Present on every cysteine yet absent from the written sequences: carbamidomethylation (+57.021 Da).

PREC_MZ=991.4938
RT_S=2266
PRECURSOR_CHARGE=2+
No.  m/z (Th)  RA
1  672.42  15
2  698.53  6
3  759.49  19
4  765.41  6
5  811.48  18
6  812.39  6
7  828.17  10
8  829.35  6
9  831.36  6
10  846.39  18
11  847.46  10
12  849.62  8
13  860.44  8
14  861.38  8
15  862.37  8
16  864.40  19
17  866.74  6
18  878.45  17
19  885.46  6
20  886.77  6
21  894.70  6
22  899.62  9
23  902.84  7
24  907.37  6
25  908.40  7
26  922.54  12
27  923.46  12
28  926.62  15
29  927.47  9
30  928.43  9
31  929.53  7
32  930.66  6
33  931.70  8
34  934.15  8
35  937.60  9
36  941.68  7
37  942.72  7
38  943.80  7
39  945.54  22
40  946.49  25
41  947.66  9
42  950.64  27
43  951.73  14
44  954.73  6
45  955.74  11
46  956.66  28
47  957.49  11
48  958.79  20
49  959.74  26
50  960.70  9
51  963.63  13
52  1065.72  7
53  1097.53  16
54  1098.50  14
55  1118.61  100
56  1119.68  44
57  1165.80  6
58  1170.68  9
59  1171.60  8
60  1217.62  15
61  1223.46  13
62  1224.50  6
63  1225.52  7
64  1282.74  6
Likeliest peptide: SLSM(ox)DSQVPVYSPSIDLK
Conf.: 90%
Mass error: +0.8 ppm
From protein: Zinc finger and BTB domain-containing protein 21 (ZBTB21, Q9ULJ3)
Protein positions: 343-360
Interpreted peaks:
672.42: y6
759.49: y7
765.41: b7
846.39: b8-H2O
864.40: b8
922.54: y8
1118.61: y10
1119.68: y10+i
1217.62: y11
1223.46: b11
1224.50: b11+i

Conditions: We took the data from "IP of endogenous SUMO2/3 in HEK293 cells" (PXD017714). The analysed material came from Homo sapiens. Sample conditions: strain: HEK293 Flp-In T-REx; material: cells; genotype: tetracycline-inducible BirA*-glucocorticoid receptor (wild type GR); treatment: vehicle (ethanol); time: 2 h; temperature: 37 °C (no heat shock); extract: SUMO2/3 immunoprecipitation. Enzyme used for proteolysis: trypsin. MS/MS on LTQ Orbitrap Elite, fragmentation by CID. Fragment m/z values are accurate only to about 0.5.